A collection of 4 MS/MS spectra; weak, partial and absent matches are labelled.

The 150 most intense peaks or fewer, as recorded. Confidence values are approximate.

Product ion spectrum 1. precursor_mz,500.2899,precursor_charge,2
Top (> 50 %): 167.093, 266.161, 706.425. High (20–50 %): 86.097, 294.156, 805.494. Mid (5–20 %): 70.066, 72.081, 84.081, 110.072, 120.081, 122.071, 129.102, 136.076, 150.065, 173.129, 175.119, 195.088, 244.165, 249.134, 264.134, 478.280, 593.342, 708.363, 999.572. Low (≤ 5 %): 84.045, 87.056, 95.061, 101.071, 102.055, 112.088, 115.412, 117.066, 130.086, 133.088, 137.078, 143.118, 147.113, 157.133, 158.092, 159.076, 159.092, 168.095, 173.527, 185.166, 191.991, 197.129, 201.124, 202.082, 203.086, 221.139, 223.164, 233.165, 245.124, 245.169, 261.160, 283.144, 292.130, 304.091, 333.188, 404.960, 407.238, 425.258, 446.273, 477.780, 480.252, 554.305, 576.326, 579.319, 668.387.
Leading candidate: [Carbamidomethyl]-HVLFLASR
How sure: likely
Next best: H[Carbamidomethyl]VLFLASR - unlikely
Measured neutral mass: 998.565 Da
Matched peaks, assuming the first:
  175.119 y1+
  333.188 y3+
  446.273 y4+
  593.342 y5+
  706.425 y6+
  805.494 y7+
  195.088 b1+
  294.156 b2+
  407.238 b3+
  554.305 b4+
  158.092 y1-NH3+
  245.124 y2-NH3+
  167.093 a1+
  266.161 a2+
  999.572 precursor+
  159.076 internal AS
  233.165 internal LF-CO
  261.160 internal LF
  72.081 imm V
  86.097 imm L/I
  110.072 imm H
  112.088 imm R-NH3
  120.081 imm F
  168.095 a1+ isotope

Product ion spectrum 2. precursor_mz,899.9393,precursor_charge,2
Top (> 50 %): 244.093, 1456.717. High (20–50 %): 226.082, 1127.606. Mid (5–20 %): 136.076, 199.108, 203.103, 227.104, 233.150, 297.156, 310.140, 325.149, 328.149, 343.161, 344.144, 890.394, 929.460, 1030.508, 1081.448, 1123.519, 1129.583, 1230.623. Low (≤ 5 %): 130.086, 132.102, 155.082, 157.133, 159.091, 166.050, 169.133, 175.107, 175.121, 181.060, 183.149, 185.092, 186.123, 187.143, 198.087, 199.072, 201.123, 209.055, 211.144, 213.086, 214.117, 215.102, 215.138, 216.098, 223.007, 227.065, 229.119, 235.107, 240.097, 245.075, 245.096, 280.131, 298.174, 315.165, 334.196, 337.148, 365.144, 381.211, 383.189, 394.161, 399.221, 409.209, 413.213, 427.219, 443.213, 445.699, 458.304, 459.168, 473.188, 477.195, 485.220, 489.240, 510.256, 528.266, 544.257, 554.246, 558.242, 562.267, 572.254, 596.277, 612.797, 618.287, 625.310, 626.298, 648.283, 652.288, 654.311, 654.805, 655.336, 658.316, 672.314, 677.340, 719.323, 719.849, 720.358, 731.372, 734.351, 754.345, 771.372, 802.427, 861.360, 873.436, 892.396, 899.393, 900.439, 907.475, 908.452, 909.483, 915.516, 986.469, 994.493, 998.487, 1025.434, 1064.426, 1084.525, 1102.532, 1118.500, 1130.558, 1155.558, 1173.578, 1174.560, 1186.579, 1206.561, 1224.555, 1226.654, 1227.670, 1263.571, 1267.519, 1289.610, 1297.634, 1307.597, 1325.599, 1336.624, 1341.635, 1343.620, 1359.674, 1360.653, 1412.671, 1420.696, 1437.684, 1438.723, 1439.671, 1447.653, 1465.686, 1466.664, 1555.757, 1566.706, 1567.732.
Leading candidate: ENVPETVTPLAYETTI plus a sodium ion in place of a proton (+21.982 Da), site not determined
How sure: probable
Measured neutral mass: 1797.864 Da
Matched peaks:
  132.102 y1+
  233.150 y2+
  334.196 y3+
  485.220 y4+
  648.283 y5+
  719.323 y6+
  929.460 y8+
  1030.508 y9+
  1129.583 y10+
  1230.623 y11+
  1359.674 y12+
  1456.717 y13+
  244.093 b2+
  343.161 b3+
  1465.686 b13+
  215.138 y2-H2O+
  226.082 b2-H2O+
  227.065 b2-NH3+
  325.149 b3-H2O+
  652.288 b6-H2O+
  1297.634 b12-NH3+
  216.098 a2+
  315.165 a3+
  1437.684 a13+
  175.107 internal TT-CO
  183.149 internal PL-CO
  185.092 internal TT-H2O
  186.123 internal NV-CO
  199.108 internal TP
  201.123 internal TV
  203.103 internal TT
  211.144 internal PL
  214.117 internal NV
  227.104 internal PE
  235.107 internal AY
  298.174 internal VTP
  310.140 internal PET-H2O
  328.149 internal PET
  399.221 internal TVTP
  427.219 internal VPET
  528.266 internal PETVT
  136.076 imm Y
  245.096 b2+ isotope

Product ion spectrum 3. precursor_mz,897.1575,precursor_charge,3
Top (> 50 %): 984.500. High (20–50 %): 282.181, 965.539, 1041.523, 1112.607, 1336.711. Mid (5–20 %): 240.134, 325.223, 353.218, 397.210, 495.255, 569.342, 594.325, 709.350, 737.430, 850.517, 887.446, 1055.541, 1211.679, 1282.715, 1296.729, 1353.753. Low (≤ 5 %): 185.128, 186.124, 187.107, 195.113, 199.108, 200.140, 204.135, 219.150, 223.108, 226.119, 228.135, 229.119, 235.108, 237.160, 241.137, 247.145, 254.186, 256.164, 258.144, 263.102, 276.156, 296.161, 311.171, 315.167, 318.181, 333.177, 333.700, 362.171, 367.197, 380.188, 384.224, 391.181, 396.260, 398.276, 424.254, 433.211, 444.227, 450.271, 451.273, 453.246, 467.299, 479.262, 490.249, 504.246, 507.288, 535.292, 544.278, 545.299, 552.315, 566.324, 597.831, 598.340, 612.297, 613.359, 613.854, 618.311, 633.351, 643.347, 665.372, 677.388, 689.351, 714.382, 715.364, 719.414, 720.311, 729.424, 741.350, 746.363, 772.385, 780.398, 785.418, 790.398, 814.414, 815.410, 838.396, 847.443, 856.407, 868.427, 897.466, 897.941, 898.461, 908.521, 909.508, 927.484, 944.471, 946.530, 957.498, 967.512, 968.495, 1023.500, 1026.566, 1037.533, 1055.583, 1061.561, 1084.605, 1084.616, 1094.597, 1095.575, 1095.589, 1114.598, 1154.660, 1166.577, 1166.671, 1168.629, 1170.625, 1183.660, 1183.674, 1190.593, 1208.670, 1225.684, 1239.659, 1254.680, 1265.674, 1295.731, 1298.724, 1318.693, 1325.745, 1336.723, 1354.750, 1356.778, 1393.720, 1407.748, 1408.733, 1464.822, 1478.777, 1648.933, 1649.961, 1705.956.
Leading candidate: [Carbamidomethyl]-KLVGNPALDFVAAPALAPPTAQVDEK
How sure: likely
Next best: K[Carbamidomethyl]LVGNPALDFVAAPALAPPTAQVDEK - unlikely
Measured neutral mass: 2688.451 Da
Matched peaks, assuming the first:
  276.156 y2+
  391.181 y3+
  490.249 y4+
  618.311 y5+
  689.351 y6+
  790.398 y7+
  887.446 y8+
  444.227 y8++
  984.500 y9+
  1055.541 y10+
  1168.629 y11+
  1239.659 y12+
  1336.711 y13+
  1407.748 y14+
  1478.777 y15+
  186.124 b1+
  398.276 b3+
  569.342 b5+
  333.700 b6++
  737.430 b7+
  850.517 b8+
  965.539 b9+
  1112.607 b10+
  1211.679 b11+
  1282.715 b12+
  1353.753 b13+
  677.388 b13++
  1705.956 b17+
  258.144 y2-H2O+
  772.385 y7-H2O+
  1037.533 y10-H2O+
  1318.693 y13-H2O+
  968.495 y19-NH3++
  282.181 b2-NH3+
  219.150 b4-H2O++
  552.315 b5-NH3+
  719.414 b7-H2O+
  1094.597 b10-H2O+
  1095.589 b10-NH3+
  597.831 b11-NH3++
  1265.674 b12-NH3+
  633.351 b12-NH3++
  1336.723 b13-NH3+
  1084.616 a10+
  185.128 internal AL
  195.113 internal PP
  199.108 internal PT
  200.140 internal QV-CO
  228.135 internal QV
  229.119 internal LD
  235.108 internal DF-CO
  240.134 internal AAP
  247.145 internal FV
  256.164 internal ALA
  263.102 internal DF
  296.161 internal PPT
  311.171 internal AAPA
  318.181 internal FVA
  353.218 internal APAL
  362.171 internal DFV
  367.197 internal APPT
  384.224 internal LVGN
  397.210 internal PALD
  433.211 internal DFVA
  450.271 internal PALAP
  495.255 internal PPTAQ
  544.278 internal PALDF
  594.325 internal PPTAQV
  612.297 internal PTAQVD
  643.347 internal PALDFV
  241.137 internal AAP isotope
  1354.750 b13+ isotope

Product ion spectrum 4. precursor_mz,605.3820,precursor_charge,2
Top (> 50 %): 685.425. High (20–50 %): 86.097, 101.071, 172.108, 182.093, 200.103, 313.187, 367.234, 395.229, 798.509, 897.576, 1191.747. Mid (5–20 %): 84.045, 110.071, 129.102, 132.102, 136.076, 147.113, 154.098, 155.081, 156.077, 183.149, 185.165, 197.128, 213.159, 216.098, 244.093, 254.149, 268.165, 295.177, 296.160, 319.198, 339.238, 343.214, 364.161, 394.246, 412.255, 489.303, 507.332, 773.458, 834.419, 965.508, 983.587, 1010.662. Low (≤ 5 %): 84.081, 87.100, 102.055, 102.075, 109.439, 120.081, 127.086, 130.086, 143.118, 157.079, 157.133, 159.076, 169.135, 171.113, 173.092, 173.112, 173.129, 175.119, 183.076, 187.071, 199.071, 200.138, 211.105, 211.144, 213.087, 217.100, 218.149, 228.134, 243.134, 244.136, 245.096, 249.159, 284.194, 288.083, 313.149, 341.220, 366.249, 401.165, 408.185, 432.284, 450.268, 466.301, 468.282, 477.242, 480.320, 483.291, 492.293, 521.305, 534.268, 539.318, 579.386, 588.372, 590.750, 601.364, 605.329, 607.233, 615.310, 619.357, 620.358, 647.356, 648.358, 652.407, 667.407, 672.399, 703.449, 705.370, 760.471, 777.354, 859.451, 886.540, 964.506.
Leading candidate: QAIVIPVGITAK
How sure: confident
Bonds covered: 10 of 11 | Measured neutral mass: 1208.749 Da | Cleavage: one end was not made by the enzyme
Matched peaks:
  147.113 y1+
  218.149 y2+
  319.198 y3+
  432.284 y4+
  489.303 y5+
  588.372 y6+
  685.425 y7+
  343.214 y7++
  798.509 y8+
  897.576 y9+
  1010.662 y10+
  200.103 b2+
  313.187 b3+
  412.255 b4+
  129.102 y1-H2O+
  130.086 y1-NH3+
  200.138 y2-H2O+
  667.407 y7-H2O+
  182.093 b2-H2O+
  183.076 b2-NH3+
  295.177 b3-H2O+
  296.160 b3-NH3+
  394.246 b4-H2O+
  395.229 b4-NH3+
  507.332 b5-H2O+
  703.449 b7-H2O+
  760.471 b8-H2O+
  101.071 a1+
  172.108 a2+
  143.118 internal GI-CO
  155.081 internal TA-H2O
  169.135 internal PV-CO
  171.113 internal GI
  173.092 internal TA
  183.149 internal IP-CO
  185.165 internal IV-CO
  197.128 internal PV
  211.144 internal IP
  213.159 internal IV
  254.149 internal PVG
  367.234 internal IPVG
  468.282 internal PVGIT
  539.318 internal PVGITA
  84.045 imm Q-NH3
  84.081 imm K-NH3
  86.097 imm L/I
  87.100 imm L/I isotope
  102.075 a1+ isotope
  173.112 a2+ isotope

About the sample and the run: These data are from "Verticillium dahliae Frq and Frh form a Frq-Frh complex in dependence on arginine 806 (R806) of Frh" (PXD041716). The sample derives from Verticillium dahliae JR2. The sample was digested using trypsin. The data come from Q Exactive HF. Fragments with a clear isotope pattern were recalculated as singly charged ions.